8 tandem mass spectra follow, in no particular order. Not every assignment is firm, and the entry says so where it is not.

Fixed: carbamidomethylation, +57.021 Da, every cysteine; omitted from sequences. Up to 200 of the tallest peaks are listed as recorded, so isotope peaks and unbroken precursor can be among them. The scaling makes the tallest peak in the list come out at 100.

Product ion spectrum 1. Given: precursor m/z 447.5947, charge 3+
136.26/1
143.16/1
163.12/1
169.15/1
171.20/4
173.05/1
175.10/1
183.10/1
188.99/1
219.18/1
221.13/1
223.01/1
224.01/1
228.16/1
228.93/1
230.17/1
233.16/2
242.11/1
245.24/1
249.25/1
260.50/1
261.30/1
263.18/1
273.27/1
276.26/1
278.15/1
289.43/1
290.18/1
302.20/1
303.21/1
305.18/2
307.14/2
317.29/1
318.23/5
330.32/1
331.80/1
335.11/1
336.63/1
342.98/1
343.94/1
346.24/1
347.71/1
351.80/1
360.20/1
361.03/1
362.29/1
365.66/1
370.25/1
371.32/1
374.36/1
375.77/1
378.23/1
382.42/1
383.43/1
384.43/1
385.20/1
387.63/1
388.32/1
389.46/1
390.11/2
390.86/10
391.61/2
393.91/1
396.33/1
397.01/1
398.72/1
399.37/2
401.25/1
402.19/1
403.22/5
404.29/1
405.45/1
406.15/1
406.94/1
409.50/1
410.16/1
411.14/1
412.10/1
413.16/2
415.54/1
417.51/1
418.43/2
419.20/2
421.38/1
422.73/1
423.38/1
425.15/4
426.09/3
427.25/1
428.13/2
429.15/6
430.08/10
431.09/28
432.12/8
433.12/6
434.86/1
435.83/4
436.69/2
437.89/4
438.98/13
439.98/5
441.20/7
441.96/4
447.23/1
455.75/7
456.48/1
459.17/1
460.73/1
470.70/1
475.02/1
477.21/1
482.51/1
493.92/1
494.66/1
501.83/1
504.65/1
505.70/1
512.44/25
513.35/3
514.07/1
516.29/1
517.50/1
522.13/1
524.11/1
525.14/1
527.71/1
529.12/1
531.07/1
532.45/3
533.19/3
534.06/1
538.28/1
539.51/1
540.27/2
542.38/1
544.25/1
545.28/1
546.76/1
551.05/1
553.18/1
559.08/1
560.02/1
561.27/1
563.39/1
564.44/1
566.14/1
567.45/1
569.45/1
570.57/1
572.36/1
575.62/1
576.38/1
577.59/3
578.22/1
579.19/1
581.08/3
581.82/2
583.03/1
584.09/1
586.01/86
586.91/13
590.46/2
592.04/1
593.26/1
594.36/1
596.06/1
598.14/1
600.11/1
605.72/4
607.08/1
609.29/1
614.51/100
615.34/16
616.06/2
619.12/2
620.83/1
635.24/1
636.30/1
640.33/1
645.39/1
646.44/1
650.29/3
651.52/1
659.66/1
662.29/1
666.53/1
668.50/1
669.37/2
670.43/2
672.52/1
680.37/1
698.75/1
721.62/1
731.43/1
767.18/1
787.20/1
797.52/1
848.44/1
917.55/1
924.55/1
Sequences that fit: no reliable match

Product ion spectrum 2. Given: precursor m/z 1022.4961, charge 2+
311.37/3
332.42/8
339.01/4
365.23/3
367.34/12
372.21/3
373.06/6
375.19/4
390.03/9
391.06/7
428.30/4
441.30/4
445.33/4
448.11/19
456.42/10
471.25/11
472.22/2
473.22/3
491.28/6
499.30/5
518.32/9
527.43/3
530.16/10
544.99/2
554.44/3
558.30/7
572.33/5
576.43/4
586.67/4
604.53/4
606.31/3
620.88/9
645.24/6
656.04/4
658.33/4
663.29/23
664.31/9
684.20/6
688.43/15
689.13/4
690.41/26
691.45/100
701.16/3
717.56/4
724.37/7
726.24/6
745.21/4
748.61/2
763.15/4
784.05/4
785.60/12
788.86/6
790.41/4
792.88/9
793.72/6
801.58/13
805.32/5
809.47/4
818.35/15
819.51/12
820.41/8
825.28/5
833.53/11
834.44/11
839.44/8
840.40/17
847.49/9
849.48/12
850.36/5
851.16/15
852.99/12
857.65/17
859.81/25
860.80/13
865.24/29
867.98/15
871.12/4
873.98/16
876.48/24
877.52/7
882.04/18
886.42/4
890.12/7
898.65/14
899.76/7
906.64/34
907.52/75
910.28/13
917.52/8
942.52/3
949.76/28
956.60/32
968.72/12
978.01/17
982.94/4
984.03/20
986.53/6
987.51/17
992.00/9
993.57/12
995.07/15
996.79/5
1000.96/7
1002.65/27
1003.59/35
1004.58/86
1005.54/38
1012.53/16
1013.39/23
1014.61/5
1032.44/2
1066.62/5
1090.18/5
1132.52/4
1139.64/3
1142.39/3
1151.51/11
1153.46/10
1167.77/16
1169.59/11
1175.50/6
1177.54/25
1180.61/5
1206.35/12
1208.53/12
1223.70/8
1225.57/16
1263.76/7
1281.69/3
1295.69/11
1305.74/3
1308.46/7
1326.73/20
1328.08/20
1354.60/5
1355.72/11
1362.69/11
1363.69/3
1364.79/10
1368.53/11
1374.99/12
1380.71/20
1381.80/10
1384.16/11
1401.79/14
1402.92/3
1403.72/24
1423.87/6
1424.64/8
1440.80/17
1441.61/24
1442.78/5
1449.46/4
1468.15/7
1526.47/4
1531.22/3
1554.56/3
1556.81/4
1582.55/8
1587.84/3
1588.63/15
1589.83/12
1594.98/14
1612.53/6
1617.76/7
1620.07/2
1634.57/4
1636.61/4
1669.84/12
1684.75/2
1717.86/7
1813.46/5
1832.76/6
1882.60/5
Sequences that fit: unidentified

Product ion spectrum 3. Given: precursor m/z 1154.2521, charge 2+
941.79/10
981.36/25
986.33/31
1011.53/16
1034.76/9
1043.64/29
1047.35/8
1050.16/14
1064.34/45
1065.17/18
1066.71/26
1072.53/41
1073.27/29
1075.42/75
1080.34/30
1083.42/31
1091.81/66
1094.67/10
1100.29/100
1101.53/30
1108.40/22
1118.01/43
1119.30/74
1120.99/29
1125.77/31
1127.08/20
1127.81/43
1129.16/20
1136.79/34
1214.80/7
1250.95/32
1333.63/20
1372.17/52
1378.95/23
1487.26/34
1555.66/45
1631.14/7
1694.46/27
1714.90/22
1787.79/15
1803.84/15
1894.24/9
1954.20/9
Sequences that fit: none found

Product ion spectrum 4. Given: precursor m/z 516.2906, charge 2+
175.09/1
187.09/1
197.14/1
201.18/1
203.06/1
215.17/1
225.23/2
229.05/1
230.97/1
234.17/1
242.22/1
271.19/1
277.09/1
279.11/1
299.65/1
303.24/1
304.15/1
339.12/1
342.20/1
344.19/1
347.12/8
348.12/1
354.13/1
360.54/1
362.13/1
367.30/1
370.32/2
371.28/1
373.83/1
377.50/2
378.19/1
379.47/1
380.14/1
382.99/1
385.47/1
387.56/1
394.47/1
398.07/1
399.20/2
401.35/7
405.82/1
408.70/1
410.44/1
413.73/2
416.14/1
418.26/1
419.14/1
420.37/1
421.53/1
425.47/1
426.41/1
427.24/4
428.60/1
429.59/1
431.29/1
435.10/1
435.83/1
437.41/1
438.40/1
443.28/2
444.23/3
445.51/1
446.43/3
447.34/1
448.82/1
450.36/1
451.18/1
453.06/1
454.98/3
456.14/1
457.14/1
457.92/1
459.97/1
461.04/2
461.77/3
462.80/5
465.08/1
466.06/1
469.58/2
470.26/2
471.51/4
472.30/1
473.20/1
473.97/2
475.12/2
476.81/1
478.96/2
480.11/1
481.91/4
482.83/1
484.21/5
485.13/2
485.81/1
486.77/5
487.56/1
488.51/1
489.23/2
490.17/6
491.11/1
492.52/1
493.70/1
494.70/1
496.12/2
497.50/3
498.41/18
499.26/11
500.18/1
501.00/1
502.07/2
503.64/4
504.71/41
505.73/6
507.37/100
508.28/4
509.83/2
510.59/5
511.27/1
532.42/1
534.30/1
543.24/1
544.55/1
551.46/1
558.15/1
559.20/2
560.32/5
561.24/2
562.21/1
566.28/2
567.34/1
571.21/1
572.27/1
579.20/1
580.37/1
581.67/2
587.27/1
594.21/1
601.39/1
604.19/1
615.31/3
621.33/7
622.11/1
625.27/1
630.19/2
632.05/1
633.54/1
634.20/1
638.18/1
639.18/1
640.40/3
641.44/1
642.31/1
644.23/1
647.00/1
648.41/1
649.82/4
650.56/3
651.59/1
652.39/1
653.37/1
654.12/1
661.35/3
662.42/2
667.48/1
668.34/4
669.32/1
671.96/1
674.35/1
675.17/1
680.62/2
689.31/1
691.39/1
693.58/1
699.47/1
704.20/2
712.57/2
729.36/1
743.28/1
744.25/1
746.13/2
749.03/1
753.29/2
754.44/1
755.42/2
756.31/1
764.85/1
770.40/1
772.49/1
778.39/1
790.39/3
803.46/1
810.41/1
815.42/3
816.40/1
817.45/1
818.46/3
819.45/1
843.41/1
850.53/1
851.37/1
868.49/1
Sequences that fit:
  QLETNVSLK, 20%
  TLALESEIR, 10%
Different peptides fit this precursor.
Fragment ions for the first candidate: 507.37 = parent-H2O++, 347.12 = y_3, 560.32 = y_5, 668.34 = b_6-NH3, 661.35 = y_6, 790.39 = y_7, 561.24 = y_5 13C, 662.42 = y_6 13C, 669.32 = b_6-NH3 13C

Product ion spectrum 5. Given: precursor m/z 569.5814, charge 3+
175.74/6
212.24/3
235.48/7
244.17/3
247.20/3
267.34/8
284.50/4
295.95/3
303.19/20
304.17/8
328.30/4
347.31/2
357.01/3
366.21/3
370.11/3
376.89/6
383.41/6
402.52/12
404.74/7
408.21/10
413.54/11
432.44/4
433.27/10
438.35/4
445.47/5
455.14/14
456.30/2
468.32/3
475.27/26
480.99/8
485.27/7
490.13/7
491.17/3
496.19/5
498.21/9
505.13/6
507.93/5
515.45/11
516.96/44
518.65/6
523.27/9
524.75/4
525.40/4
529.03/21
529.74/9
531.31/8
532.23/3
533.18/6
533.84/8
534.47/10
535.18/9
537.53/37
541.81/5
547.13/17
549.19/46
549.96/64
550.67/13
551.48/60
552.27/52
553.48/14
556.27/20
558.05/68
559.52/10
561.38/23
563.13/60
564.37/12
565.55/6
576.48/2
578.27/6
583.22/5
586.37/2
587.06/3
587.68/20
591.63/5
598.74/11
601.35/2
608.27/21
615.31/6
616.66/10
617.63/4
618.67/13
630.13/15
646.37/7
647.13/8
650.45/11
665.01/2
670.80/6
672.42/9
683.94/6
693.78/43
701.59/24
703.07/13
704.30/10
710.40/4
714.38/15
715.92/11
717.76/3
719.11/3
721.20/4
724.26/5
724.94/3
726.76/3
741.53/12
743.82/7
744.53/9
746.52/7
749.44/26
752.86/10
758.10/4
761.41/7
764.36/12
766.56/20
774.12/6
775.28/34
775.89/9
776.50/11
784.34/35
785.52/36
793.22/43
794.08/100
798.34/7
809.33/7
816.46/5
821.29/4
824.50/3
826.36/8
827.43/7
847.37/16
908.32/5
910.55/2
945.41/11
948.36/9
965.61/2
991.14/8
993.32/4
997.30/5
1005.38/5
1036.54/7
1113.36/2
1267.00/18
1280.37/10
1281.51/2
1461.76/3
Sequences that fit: unassigned

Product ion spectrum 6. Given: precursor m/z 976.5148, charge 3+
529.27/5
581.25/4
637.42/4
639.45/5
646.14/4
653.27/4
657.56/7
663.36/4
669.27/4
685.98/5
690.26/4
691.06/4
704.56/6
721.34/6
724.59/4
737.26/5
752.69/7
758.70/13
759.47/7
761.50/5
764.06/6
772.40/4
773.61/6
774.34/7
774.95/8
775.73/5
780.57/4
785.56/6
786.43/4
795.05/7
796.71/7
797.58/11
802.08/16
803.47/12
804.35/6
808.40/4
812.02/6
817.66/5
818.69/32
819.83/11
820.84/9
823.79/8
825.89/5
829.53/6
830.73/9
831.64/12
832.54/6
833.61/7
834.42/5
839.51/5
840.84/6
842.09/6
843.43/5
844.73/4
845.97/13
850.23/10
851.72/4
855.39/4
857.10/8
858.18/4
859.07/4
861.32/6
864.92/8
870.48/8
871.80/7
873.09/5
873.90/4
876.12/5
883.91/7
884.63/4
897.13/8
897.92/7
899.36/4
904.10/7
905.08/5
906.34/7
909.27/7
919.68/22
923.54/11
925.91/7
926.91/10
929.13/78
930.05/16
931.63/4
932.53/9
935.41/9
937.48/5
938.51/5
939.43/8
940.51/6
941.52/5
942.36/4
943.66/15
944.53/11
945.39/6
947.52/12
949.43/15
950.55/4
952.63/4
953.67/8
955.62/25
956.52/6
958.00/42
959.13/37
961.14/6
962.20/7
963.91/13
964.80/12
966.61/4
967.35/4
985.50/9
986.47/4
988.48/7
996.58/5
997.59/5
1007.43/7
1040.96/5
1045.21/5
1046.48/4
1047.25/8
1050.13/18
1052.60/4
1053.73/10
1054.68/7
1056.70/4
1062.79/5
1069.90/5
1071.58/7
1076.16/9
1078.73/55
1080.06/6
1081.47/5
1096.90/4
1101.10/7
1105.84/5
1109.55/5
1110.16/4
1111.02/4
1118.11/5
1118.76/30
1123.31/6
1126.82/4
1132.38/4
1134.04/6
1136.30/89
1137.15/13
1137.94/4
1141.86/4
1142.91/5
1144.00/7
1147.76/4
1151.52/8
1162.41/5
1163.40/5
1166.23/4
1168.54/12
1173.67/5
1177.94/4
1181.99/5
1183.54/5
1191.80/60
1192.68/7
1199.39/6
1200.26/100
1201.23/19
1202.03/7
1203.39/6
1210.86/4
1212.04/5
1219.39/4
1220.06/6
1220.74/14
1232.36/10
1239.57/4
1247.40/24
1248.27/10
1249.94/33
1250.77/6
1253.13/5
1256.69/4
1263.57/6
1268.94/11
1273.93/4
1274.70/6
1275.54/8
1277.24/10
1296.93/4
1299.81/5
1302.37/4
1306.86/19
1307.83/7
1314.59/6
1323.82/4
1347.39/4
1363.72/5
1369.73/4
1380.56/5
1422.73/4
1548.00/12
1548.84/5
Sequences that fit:
  TTLNVQDGELPVLPLSVYGAVAM[+15.9949]AHSTK, 95%
Monoisotopic mass: 2926.5110 Da; Precursor error: +3.9 ppm; Intensity explained: 24%; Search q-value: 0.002; Residues whose order the peaks leave open: T1-L3, V12-V17, G19-K28
Fragment ions: 1200.26 = y_23++, 1136.30 = y_22++, 929.13 = y_18++, 1078.73 = y_21++, 1249.94 = y_24++, 1306.86 = y_25++, 1050.13 = y_20++, 1168.54 = b_11, 985.50 = y_19++, 830.73 = b_16-H2O++ or y_16++, 1151.52 = y_11, 988.48 = y_10, 1071.58 = b_10, 529.27 = b_5, 772.40 = b_7

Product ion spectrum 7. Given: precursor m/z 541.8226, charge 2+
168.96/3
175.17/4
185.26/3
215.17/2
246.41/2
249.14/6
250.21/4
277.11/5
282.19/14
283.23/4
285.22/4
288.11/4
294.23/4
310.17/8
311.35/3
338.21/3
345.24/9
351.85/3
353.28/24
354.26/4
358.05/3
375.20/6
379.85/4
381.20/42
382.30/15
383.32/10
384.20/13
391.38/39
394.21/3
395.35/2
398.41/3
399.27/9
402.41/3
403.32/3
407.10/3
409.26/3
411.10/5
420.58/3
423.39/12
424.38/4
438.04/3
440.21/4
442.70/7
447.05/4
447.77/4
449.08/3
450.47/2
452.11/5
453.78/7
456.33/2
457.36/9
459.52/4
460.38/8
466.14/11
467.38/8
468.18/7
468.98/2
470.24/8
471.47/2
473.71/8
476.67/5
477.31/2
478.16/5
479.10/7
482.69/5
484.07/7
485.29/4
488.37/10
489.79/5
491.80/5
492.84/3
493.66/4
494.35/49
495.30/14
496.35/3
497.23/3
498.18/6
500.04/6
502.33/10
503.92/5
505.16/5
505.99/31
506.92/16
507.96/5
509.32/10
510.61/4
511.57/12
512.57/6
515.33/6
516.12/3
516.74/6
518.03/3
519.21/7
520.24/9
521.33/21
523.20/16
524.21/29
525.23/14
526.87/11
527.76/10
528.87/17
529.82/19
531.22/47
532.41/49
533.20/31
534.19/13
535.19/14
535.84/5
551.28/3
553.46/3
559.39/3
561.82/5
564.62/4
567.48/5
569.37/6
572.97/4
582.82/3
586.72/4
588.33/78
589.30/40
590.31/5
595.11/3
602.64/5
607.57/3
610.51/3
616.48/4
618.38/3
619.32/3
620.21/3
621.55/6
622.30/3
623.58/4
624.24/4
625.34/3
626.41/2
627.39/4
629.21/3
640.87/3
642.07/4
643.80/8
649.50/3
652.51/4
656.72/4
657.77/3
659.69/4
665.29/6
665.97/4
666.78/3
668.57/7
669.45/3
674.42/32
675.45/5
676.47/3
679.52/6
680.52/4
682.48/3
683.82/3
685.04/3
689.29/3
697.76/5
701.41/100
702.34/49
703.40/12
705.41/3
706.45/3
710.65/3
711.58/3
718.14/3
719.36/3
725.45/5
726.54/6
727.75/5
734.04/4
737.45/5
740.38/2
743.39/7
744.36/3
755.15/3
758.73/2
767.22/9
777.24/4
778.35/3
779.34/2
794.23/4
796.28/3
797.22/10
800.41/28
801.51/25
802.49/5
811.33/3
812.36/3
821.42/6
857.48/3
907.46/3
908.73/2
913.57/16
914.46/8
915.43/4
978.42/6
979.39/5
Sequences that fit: no reliable match

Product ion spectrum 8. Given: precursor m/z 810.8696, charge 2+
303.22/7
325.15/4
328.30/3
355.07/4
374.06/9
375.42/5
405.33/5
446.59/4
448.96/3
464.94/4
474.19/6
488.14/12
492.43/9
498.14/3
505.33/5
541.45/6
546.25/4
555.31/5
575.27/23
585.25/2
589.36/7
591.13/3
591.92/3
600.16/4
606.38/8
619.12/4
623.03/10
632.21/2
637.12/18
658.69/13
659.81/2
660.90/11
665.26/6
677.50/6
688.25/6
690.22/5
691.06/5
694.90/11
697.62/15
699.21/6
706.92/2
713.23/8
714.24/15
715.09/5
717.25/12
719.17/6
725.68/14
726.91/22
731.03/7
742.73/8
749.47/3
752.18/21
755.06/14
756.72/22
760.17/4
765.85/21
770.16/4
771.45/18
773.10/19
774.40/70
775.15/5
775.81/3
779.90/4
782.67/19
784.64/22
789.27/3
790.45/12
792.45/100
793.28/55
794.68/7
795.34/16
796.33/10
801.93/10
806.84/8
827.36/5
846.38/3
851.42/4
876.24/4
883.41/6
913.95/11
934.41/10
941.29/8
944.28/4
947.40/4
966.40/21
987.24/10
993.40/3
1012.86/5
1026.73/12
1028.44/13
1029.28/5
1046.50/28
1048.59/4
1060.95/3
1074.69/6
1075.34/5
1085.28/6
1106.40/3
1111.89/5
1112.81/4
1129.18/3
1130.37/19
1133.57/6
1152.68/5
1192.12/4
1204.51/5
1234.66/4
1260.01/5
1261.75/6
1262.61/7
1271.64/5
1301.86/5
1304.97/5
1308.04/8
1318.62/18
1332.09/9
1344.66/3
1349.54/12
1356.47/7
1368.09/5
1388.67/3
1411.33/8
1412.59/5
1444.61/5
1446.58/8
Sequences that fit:
  [-17.0265]-QVGSDANTVASM[+15.9949]SAQR, 50%
Fragment ions: 966.40 = y_9, 637.12 = b_7-H2O, 1318.62 = b_14, 801.93 = parent-H2O++, 374.06 = y_3, 1446.58 = b_15, 303.22 = y_2, 1133.57 = y_11-H2O, 355.07 = b_4

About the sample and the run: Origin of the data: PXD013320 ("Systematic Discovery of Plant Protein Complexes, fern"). Species: Ceratopteris richardii. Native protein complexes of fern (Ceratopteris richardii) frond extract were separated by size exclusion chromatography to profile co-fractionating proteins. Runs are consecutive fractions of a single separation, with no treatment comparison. Protein cleavage by trypsin. The data come from Orbitrap Fusion. Fragment masses are of low resolution, good to about 0.5 m/z.